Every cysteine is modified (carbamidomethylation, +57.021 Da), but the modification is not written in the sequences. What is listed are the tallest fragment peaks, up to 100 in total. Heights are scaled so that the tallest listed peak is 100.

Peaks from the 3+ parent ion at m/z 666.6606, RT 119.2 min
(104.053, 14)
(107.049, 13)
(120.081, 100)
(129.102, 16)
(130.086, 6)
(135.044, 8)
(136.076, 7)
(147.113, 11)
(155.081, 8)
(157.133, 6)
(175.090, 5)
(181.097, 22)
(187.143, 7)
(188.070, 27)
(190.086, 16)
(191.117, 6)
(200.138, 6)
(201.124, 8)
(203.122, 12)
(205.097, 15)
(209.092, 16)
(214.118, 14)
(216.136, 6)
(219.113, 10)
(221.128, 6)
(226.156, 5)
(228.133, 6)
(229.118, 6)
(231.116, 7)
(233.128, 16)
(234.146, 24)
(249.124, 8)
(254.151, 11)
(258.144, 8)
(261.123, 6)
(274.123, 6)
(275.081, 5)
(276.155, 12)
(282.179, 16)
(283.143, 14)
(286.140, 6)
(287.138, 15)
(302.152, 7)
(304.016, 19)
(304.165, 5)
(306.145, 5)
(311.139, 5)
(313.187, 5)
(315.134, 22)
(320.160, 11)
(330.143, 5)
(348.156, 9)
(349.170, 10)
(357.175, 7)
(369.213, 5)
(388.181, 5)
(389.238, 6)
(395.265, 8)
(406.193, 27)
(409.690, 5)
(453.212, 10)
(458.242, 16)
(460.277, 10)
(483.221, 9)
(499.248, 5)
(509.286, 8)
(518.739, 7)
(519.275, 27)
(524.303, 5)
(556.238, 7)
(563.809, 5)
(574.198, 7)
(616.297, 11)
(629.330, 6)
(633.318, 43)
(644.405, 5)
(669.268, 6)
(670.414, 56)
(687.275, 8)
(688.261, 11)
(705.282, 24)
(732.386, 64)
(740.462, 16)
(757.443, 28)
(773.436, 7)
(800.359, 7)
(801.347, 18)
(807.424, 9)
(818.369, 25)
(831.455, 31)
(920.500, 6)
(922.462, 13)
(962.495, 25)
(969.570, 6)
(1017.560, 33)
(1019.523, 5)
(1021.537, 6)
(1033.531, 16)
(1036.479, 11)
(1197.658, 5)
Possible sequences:
1) ICNSTEIFAMVVNIGDSK [confident]
Calculated mass: 1996.9598 Da | Mass error: +0.1 ppm | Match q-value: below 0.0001 | Protein: O-acetylhomoserine (Thiol)-lyase (metY, A0AAI8ML10) | Location: 361-378 | Neutral mass: 1996.960 Da | Order taken from the database: I1-C2, N3-E6
Peaks accounted for: 104.05 = Imm-M | 120.08 = Imm-F | 129.10 = y_1-H2O+ | 130.09 = y_1-NH3+ | 147.11 = y_1+ | 175.09 = y_3++ | 191.12 = internal FA-CO | 200.14 = internal NI-CO | 203.12 = internal MV-CO | 214.12 = internal VN | 216.14 = y_2-H2O+ | 219.11 = internal FA | 228.13 = internal NI | 231.12 = internal MV | 234.15 = y_2+ | 274.12 = b_2+ | 275.08 = internal CN | 286.14 = internal IGD | 302.15 = internal AMV | 313.19 = internal VVN | 349.17 = y_3+ | 388.18 = y_4-H2O+ | 406.19 = y_4+ | 519.28 = y_5+ | 616.30 = y_6-NH3+ | 633.32 = y_6+ | 687.28 = b_6-H2O+ | 688.26 = b_6-NH3+ | 705.28 = b_6+ | 732.39 = y_7+ | 800.36 = b_7-H2O+ | 801.35 = b_7-NH3+ | 818.37 = b_7+ | 831.46 = y_8+ | 962.50 = y_9+ | 1033.53 = y_10+ | 1036.48 = b_9+

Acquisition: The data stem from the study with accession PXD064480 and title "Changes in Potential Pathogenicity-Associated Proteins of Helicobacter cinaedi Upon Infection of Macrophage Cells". Organism of origin: Helicobacter cinaedi CCUG 18818 = ATCC BAA-847. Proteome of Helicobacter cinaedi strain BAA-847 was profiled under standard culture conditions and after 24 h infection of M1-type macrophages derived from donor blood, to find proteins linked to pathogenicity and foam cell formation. Conditions of this sample: strain: ATCC BAA-847. The protease here was trypsin. MS instrument: Q Exactive HF.